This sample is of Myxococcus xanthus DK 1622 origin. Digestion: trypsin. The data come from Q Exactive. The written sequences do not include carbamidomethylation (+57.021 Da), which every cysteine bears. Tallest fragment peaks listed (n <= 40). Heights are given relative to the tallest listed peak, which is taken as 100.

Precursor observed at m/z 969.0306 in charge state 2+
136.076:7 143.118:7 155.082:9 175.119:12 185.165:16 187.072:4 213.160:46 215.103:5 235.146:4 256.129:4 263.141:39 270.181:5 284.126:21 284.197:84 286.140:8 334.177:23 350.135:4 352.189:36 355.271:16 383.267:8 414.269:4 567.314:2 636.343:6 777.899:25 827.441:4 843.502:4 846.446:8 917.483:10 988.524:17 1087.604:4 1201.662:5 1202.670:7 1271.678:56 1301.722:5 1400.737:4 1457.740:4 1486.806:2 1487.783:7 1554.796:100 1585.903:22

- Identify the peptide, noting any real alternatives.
  LVAVPGEPSVAAGMELLQR (secure)

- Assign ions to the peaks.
  1554.796 (y15+); 284.197 (b3+); 1271.678 (y12+); 213.160 (b2+); 777.899 (y15++); 284.126 (internal-PGE); 988.524 (y9+); 355.271 (a4+); 185.165 (a2+); 175.119 (y1+); 917.483 (y8+); 155.082 (internal-PG); 383.267 (b4+); 846.446 (y7+); 636.343 (y12++); 270.181 (internal-VAV); 1087.604 (y10+); 827.441 (y16++); 1457.740 (y14+); 1400.737 (y13+); 187.072 (internal-GE)